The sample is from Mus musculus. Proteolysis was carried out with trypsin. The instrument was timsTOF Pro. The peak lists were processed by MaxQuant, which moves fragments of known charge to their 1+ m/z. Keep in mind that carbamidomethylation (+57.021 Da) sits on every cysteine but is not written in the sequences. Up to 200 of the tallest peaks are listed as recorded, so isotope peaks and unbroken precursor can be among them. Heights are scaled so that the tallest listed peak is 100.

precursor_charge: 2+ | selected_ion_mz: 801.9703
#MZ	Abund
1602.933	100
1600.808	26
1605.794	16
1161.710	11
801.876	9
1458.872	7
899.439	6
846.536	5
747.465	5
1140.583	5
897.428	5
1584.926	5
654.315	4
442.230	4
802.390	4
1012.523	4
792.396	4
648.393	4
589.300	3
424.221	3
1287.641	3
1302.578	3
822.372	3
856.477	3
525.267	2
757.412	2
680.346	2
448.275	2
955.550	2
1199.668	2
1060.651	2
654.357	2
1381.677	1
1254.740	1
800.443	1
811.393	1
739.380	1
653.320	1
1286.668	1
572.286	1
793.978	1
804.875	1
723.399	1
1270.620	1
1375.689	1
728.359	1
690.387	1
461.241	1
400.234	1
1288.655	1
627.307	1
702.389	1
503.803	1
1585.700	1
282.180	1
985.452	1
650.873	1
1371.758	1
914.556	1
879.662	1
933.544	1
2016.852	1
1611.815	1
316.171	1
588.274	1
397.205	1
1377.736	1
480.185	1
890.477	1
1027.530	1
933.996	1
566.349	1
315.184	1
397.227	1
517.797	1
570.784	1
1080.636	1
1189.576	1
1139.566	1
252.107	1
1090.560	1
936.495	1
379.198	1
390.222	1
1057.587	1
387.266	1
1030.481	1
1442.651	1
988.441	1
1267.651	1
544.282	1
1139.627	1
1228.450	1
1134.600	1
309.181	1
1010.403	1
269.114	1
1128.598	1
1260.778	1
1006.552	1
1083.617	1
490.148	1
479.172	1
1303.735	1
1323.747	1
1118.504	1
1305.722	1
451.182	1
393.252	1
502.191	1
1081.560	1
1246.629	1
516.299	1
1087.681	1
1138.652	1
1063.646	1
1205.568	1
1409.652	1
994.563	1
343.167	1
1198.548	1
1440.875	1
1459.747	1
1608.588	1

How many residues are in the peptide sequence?
The peptide has 15 residues.

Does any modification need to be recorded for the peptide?
Yes; hydroxyisobutyrylation on K7.

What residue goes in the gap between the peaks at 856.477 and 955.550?
Delta = 99.073; match: valine (V) (residue mass 99.068).

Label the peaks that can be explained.
y4 448.275
y6 +TV 648.393
y7 +V 747.465
y8 +V 846.536
y9 +K[hydroxyisobutyryl] 1060.651
y10 +T 1161.710
y11 +V 1260.778
y13 +PT 1458.872
b4 343.167
b5 +V 442.230
b7 +TK[hydroxyisobutyryl] 757.412
b8 +V 856.477
b9 +V 955.550
b12 +TVV 1254.740
y13-H2O 1440.875
b5-H2O 424.221
b6-H2O 525.267
b11-NH3 1138.652
precursor 1602.933
int(TVTK[hydroxyisobutyryl]) 516.299

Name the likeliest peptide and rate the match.
SGPTVTK[hydroxyisobutyryl]VVTVVTTK 0.90